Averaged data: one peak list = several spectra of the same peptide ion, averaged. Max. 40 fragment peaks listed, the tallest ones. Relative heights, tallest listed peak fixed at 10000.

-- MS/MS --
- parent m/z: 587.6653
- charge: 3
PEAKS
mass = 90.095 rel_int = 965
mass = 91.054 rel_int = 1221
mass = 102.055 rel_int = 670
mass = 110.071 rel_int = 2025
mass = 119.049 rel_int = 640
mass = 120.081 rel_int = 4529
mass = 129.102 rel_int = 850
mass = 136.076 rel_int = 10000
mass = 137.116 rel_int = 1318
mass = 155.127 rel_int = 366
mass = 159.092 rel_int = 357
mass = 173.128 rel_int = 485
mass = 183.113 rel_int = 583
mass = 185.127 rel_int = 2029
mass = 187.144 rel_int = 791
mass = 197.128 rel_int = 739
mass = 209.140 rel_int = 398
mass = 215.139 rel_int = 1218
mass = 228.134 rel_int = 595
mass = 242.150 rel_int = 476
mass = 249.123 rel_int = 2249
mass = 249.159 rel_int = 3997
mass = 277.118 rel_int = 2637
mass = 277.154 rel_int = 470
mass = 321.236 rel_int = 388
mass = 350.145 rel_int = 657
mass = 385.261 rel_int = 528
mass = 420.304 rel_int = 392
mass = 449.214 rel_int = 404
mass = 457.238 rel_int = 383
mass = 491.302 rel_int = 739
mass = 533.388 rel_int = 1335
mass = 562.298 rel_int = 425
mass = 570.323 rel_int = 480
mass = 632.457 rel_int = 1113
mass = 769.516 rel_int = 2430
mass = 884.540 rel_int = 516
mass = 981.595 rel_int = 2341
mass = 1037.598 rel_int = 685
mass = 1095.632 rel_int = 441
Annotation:
immonium Y 136.076
immonium F 120.081
a2 249.159
int FE 277.118
y6 769.516
y8 981.595
int FE-28 249.123
y1 185.127
immonium H 110.071
y4 533.388
y5 632.457
y8(2+) 491.302
immonium E 102.055
int PDH 350.145
int LN 228.134
y6(2+) 385.261
y7 884.540
b2 277.154
y9 1095.632
int PDHVL 562.298
int PDHV 449.214
y3 420.304
y2 321.236
Call: YIFELNPDHVLVK[Label:13C(6)15N(2)]R[Label:13C(6)15N(4)]
Estimated confidence: almost certain, 99%
Chemical formula: C70[13C]12H127N15[15N]6O21; Monoisotopic mass: 1759.9740 Da; Cleavages seen: 10 of 13; Taxon: Escherichia coli

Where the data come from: Species of origin: Escherichia coli. Note that fragmentation was by HCD.